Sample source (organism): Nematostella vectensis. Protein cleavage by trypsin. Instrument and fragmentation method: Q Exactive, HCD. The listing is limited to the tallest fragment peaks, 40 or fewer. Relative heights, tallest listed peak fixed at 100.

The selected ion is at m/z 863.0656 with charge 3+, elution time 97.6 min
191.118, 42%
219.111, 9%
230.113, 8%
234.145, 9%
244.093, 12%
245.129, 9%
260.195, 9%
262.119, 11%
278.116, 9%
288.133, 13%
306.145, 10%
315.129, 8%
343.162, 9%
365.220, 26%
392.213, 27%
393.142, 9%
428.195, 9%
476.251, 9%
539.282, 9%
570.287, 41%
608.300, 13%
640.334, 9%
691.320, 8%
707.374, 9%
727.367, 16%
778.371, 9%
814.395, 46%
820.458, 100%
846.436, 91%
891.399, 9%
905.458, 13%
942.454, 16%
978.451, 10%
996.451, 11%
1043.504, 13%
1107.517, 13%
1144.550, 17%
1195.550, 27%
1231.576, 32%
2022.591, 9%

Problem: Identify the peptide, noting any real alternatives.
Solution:
  AFSASASSSISSSWSTTQSSTFSASK (confidence 99%)

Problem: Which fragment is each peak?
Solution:
* 814.40 = y8
* 191.12 = a2
* 1231.58 = y12
* 392.21 = y4
* 1144.55 = y11
* 942.45 = y9
* 727.37 = y7
* 288.13 = b3-18
* 1043.50 = y10
* 996.45 = b11
* 978.45 = b11-18
* 306.15 = b3
* 234.15 = y2
* 539.28 = y5
* 219.11 = b2
* 640.33 = y6
* 230.11 = internal ASA

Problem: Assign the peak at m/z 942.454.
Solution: It is y9 at m/z 942.454: the last 9 residues (QSSTFSASK), charge 1+.

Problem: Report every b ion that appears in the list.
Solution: b2, b3 and b11.